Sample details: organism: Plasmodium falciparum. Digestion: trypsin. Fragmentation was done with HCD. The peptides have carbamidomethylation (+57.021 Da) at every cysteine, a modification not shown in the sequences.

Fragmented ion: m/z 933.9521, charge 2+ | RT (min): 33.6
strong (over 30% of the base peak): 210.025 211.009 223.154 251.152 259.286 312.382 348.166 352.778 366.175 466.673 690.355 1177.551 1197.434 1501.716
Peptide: HLDPLNPFDNENNISK, probability 0.60
Observed mass: 1865.890 Da
Annotated peaks:
- 251.152: b2+
- 348.166: b3-H2O+
- 366.175: b3+
- 690.355: b6+
- 223.154: a2+
- 1501.716: y13+
- 1177.551: y10+